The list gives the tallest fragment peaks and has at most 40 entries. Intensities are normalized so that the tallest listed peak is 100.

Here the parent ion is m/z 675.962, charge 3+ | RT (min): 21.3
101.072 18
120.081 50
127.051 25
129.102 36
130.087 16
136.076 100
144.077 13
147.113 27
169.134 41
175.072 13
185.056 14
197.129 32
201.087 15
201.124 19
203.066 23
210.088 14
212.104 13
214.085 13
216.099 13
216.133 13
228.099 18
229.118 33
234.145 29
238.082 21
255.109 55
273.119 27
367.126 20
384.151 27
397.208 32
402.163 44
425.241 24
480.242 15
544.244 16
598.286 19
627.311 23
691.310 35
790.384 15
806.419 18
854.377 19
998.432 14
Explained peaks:
* 147.11 = y1 +K
* 234.15 = y2 +S
* 397.21 = y3 +Y
* 544.24 = y4 +M[Oxidation]
* 691.31 = y5 +F
* 854.38 = y6 +Y
* 998.43 = y8 +GS
* 273.12 = b2 +[Carbamidomethyl]-NT
* 402.16 = b3 +E
* 598.29 = b5 +PV
* 129.10 = y1-H2O
* 130.09 = y1-NH3
* 216.13 = y2-H2O
* 627.31 = y5-CH4SO
* 255.11 = b2-H2O
* 384.15 = b3-H2O
* 144.08 = a1
* 169.13 = internal PV-CO
* 175.07 = internal DS-CO
* 185.06 = internal DS-H2O
* 197.13 = internal PV
* 201.12 = internal LD-CO
* 203.07 = internal DS
* 229.12 = internal LD
* 425.24 = internal PVLD
* 120.08 = immonium F
* 136.08 = immonium Y
Assignment: [Carbamidomethyl]-NTEPVLDSDGSYFM[Oxidation]YSK (75%)
Measured neutral mass: 2024.864 Da

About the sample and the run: Enzymatic digestion was performed using trypsin. Spectra were recorded on Q Exactive HF using HCD fragmentation.